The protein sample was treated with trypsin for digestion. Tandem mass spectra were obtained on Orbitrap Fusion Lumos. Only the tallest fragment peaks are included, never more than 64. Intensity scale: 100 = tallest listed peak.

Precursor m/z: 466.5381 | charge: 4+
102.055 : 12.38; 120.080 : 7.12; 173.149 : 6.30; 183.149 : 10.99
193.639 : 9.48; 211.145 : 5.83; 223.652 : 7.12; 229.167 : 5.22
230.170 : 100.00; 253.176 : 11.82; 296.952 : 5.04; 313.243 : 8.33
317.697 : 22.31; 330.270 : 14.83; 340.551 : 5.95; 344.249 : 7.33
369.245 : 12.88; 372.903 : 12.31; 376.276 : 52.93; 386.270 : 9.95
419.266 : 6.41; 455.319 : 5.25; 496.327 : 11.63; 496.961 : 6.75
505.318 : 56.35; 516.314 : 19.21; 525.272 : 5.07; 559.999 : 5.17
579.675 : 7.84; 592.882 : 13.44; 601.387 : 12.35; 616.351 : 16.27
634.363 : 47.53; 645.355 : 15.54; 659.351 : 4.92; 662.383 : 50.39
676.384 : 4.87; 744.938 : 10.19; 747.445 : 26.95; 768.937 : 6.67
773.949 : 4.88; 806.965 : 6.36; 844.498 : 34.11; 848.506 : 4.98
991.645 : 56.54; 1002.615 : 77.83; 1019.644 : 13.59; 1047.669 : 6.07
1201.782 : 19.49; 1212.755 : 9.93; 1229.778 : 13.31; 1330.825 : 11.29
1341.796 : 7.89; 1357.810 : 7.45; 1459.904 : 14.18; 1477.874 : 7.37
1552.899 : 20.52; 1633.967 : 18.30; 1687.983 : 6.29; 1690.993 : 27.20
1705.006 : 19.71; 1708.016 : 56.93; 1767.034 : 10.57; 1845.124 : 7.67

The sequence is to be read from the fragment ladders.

A precursor at m/z 466.5381 with charge 4+ means a neutral mass of 1862.123 Da.

Here is the y series, read from the C-terminus and starting from water plus a proton (19.018):
y1 376.276: +357.258 = K(+229.16)
y2 505.318: +129.042 = E
y3 634.363: +129.045 = E
y4 747.445: +113.082 = L/I
y5 844.498: +97.053 = P
y? 1477.874: +633.376 = a gap, not read here
The last y ion falls 385.26 short of MH+, which corresponds to R with the terminal +229.16

Beginning at a proton (1.007), read the b ions from the N-terminus:
b1 386.270: +385.263 = R with the terminal +229.16
b3 662.383: +276.113 = a gap that could be E + F
b4 1019.644: +357.261 = K(+229.16)
b6 1229.778: +210.134 = a gap that could be L/I + P
Delta (MH+ - H2O - last b): 615.34 = a gap, not read here

Together the steps give [TMT6plex]-R[276.113]K[TMT6plex]PLEEK[TMT6plex], with each open stretch written as its mass. Mass does not tell L from I, so L stands for either.

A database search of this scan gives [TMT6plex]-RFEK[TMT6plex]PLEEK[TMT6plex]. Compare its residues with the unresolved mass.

FE accounts for the 276.113 gap (calc. 276.111).
Whole peptide: calculated 1862.123 Da, measured 1862.123.

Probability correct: 0.99
Interpreted peaks:
  102.055 imm(E)
  120.080 imm(F)
  183.149 internal PL-CO
  193.639 b1^2+
  211.145 internal PL
  230.170 cleaved tag
  340.551 b4^3+
  372.903 b5^3+
  376.276 y1
  386.270 b1
  455.319 internal K[TMT6plex]P
  505.318 y2
  516.314 b2-NH3
  601.387 y6^2+
  616.351 y3-H2O
  634.363 y3
  645.355 b3-NH3
  662.383 b3
  747.445 y4
  844.498 y5
  991.645 a4
  1002.615 b4-NH3
  1019.644 b4
  1201.782 a6
  1212.755 b6-NH3
  1229.778 b6
  1341.796 b7-NH3
  1477.874 y8